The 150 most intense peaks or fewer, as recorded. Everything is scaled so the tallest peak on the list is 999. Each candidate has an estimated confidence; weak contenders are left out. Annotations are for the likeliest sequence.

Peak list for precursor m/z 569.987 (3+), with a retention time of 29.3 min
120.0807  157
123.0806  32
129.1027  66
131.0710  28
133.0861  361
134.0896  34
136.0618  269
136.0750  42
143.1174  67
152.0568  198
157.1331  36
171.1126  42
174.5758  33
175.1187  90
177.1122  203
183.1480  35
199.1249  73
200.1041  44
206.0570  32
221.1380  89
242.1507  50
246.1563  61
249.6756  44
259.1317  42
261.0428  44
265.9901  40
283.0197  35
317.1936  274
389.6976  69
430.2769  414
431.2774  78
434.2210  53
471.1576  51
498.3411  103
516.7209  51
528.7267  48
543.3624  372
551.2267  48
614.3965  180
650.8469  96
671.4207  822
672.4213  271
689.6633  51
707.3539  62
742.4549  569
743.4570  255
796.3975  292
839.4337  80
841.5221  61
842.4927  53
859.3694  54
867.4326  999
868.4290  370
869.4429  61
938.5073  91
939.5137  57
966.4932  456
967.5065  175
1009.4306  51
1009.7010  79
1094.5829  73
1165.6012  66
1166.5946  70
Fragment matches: 143.1174 = internal LG-CO, 171.1126 = internal LG, 175.1187 = y1, 200.1041 = internal AGA, 242.1507 = internal AAV, 246.1563 = y2, 317.1936 = y3, 389.6976 = b8-H2O++, 430.2769 = y4, 431.2774 = y4 isotope, 434.2210 = b9++, 543.3624 = y5, 614.3965 = y6, 671.4207 = y7, 672.4213 = y7 isotope, 707.3539 = b7-H2O, 742.4549 = y8, 743.4570 = y8 isotope, 796.3975 = b8, 839.4337 = a9, 841.5221 = y9, 867.4326 = b9, 868.4290 = b9 isotope, 938.5073 = a10, 939.5137 = a10 isotope, 966.4932 = b10, 1165.6012 = b13, 1166.5946 = b13 isotope
Leading candidate: [-17.0265]-QLGGRETAAVAGAILAAR
Confidence: firm
Modifications: cyclisation to pyroglutamate on the N-terminus; Formula: C73H126N24O23; Calculated monoisotopic mass: 1706.9428 Da; Matched intensity: 69%; Cleavages seen: 10 of 17; Protein's organism: Caulobacter vibrioides

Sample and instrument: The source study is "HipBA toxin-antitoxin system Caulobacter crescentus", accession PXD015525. Sample species: Caulobacter vibrioides NA1000. Recorded for this sample: strain: NA1000; material: cells; genotype: wild type; time: exponential phase; medium: PYE; extract: SCX fraction, IMAC phosphopeptide enrichment. Proteins were digested with trypsin. For these measurements the instrument was Q Exactive and fragmentation was done by HCD.